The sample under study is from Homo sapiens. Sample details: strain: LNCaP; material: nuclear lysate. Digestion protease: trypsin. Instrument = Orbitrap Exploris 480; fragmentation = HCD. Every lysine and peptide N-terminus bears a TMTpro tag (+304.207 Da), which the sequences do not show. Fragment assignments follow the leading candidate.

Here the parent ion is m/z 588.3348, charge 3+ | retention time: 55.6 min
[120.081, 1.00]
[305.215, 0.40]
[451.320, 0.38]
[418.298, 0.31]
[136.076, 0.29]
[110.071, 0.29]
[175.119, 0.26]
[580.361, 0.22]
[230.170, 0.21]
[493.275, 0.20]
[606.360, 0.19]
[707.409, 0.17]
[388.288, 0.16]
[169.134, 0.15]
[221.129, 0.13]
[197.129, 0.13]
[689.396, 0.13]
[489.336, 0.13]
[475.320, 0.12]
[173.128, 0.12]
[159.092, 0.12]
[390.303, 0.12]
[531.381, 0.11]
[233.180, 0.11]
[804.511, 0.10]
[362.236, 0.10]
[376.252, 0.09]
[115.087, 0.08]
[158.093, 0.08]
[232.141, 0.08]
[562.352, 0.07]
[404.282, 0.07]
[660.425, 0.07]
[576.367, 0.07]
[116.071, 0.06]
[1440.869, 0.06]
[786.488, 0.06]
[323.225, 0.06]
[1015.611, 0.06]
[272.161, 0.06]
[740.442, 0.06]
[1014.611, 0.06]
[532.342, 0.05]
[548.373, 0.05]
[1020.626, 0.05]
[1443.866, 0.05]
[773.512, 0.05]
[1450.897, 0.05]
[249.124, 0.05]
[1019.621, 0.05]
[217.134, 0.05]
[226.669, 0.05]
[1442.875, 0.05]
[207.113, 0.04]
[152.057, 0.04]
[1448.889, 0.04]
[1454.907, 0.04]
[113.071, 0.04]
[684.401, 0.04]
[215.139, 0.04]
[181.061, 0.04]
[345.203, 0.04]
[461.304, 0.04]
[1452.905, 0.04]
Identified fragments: 120.081 is imm. F; 305.215 is intact tag; 362.236 is b1; 451.320 is y1; 493.275 is b2; 562.352 is y2-H2O; 580.361 is y2; 606.360 is b3; 689.396 is b4-H2O; 707.409 is b4
Matches:
- GMITFESIEK (99%)
Formula: C67[13C]14H133N13[15N]4O23S | Monoisotopic mass: 1761.9832 Da | Precursor error: -0.4 ppm | From protein: Plasminogen receptor (KT) (PLGRKT, Q9HBL7) | Protein positions: 126-135 | Species: Homo sapiens | Measured neutral mass: 1761.983 Da | Order not shown by the fragments: F5-I8